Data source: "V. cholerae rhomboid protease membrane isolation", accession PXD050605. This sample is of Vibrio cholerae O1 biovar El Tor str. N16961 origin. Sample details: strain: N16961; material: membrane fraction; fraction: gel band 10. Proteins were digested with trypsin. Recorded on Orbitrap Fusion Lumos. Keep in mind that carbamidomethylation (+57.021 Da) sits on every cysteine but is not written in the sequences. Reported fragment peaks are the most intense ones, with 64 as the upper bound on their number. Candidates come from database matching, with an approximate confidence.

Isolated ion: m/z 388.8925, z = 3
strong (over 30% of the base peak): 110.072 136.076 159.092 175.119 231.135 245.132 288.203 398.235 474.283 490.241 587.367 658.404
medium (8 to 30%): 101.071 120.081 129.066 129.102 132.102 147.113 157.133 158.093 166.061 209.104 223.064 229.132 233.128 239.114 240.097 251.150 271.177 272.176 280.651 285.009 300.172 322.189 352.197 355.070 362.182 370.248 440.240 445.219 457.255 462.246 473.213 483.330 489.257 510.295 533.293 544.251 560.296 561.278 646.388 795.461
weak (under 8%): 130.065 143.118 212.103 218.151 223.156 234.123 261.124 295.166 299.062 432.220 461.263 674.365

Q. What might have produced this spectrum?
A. QQLHALWLR
Confidence in the match: 99%

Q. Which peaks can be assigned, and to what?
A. 101.071 a1; 110.072 imm(H); 158.093 y1-NH3; 159.092 imm(W); 175.119 y1; 209.104 internal HA; 223.156 internal LH-CO; 229.132 a2; 239.114 b2-H2O; 240.097 b2-NH3; 245.132 b4-H2O 2+; 251.150 internal LH; 271.177 y2-NH3; 272.176 internal LW-CO; 280.651 b5-H2O 2+; 288.203 y2; 300.172 internal LW; 322.189 internal LHA; 352.197 b3-H2O; 398.235 y6 2+; 457.255 y3-NH3; 474.283 y3; 489.257 b4-H2O; 490.241 b4-NH3; 510.295 y8-NH3 2+; 560.296 b5-H2O; 561.278 b5-NH3; 587.367 y4; 658.404 y5; 674.365 b6-NH3; 795.461 y6